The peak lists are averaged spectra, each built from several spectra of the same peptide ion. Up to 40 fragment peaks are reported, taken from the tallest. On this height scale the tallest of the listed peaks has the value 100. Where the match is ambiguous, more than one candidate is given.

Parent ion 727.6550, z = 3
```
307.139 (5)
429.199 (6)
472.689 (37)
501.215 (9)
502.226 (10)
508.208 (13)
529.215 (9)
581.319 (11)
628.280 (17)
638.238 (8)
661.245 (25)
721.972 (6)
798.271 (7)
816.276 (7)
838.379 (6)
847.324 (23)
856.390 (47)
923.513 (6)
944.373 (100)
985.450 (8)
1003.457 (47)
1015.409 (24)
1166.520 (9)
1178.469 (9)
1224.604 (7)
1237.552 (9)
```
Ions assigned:
y2	307.139
y4	501.215
y5	661.245
y6	847.324
y7	944.373
y7++	472.689
y8	1015.409
y8++	508.208
y9	1178.469
b4	529.215
b5	628.280
b7	856.390
b8	1003.457
b8++	502.226
b9	1166.520
b10	1237.552
b7-H2O	838.379
b8-H2O	985.450
p-NH3+++	721.972
PWC[Carbamidomethyl]GH internal	638.238
PWC[Carbamidomethyl]GHC[Carbamidomethyl] internal	798.271
Likeliest peptide: HPFM[Oxidation]VVEFYAPWC[Carbamidomethyl]GHC[Carbamidomethyl]K
Estimated confidence: very high, 99%
Elemental formula: C101H137N25O24S3 | Calculated monoisotopic mass: 2179.9430 Da | Explained intensity: 92% | Bonds covered: 10 of 16 | Organism: Zea mays

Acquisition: Species: Zea mays. Fragmentation technique: CID.